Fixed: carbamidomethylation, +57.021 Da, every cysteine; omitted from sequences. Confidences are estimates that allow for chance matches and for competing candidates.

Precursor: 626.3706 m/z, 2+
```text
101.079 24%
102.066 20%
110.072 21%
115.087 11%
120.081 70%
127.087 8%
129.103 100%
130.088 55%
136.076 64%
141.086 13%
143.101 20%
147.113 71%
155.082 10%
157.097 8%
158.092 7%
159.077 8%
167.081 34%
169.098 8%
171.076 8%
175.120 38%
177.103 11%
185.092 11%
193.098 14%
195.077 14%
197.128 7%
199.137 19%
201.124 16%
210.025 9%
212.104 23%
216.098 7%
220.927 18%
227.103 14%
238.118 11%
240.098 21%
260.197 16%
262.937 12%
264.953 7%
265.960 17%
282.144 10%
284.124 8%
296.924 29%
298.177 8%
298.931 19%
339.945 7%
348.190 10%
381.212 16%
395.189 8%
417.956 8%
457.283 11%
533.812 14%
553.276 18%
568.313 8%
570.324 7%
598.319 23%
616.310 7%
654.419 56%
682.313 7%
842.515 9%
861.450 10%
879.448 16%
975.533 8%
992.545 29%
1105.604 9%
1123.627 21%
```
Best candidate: KGPESVPPSLLK (confidence 99%)
Modifications: none; Chemical formula: C57H98N14O17; Precursor mass error: +2.6 ppm; Matched intensity: 40%; Backbone bonds with an ion: 7 of 11; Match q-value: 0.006; Taxon: Homo sapiens; Observed mass: 1250.727 Da
Labelled peaks:
- 129.10: y_1-H2O
- 147.11: y_1
- 654.42: y_6
- 130.09: y_1-NH3
- 992.55: b_10
- 598.32: b_6
- 1123.63: y_11
- 879.45: b_9
- 381.21: internal SVPP
- 260.20: y_2
- 533.81: y_10 2+
- 861.45: b_9-H2O
- 282.14: internal PPS
- 348.19: b_7 2+
- 169.10: b_2-NH3
- 395.19: b_4-NH3
- 298.18: internal PSL
- 284.12: internal GPE
- 570.32: a_6

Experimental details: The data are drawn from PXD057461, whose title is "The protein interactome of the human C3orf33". Taxonomy: Homo sapiens. Recorded for this sample: strain: U2OS; material: cells; genotype: stable expression of 3xFlag-tagged C3orf33; treatment: anti-Flag affinity purification; medium: DMEM high glucose with 10% FBS; extract: anti-Flag bead eluate (3xFlag peptide competition). Cleavage enzyme: trypsin. Instrument = Q Exactive.